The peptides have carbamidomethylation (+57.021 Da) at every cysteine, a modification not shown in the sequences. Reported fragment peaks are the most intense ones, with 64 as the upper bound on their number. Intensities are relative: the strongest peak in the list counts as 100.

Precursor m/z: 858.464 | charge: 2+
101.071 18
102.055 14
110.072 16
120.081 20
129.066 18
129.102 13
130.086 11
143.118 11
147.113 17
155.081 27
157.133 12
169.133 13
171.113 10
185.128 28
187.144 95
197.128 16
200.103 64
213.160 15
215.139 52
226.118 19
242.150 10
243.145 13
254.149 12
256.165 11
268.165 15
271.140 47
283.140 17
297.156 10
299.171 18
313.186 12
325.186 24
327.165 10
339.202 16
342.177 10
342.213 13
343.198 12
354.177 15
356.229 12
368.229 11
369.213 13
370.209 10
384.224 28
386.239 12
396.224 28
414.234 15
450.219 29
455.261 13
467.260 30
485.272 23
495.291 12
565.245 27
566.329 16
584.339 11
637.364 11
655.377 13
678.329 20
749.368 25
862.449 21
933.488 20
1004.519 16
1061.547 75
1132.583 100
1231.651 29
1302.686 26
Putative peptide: TLAGAAVAGAALAIDSSEK (0.99)
Molecular formula: C73H126N20O27
Calculated mass: 1714.9101 Da
Cleavages seen: 14 of 18
Protein match: BMA-WAH-1 (bma-wah-1, A0A0K0JQ16)
Location: 153-171
Taxon: Brugia malayi
Neutral mass: 1714.913 Da
Residues the ladder does not order: T1-L2, A3-G4, S16-E18
Annotation:
101.07 → int AG-CO
102.06 → imm. E
129.07 → int AG
129.10 → y1-H2O
130.09 → y1-NH3
143.12 → int AV-CO
147.11 → y1
157.13 → int LA-CO
171.11 → int AV
185.13 → int LA
187.14 → a2
197.13 → b2-H2O
200.10 → int AGA
215.14 → b2
242.15 → int LAG
256.17 → int AAL
268.17 → b3-H2O
271.14 → int AGAA
299.17 → int GAAV
313.19 → int LAGA
325.19 → b4-H2O
343.20 → b4
386.24 → a5
396.22 → b5-H2O
414.23 → b5
450.22 → y4
467.26 → b6-H2O
485.27 → b6
565.25 → y5
566.33 → b7-H2O
584.34 → b7
637.36 → b8-H2O
655.38 → b8
678.33 → y6
749.37 → y7
862.45 → y8
933.49 → y9
1004.52 → y10
1061.55 → y11
1132.58 → y12
1231.65 → y13
1302.69 → y14

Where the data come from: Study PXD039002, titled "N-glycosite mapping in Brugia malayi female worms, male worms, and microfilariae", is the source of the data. The analysed material came from Brugia malayi. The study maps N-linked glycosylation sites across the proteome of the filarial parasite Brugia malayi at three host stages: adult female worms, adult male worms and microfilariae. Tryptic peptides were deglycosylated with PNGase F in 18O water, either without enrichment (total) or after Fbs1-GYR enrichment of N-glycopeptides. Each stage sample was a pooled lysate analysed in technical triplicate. Sample details: material: whole worms; time: adult male; treatment: PNGase F deglycosylation in 18O water; extract: total tryptic peptides (no enrichment). The proteins underwent trypsin digestion. The instrument in this experiment was Q Exactive.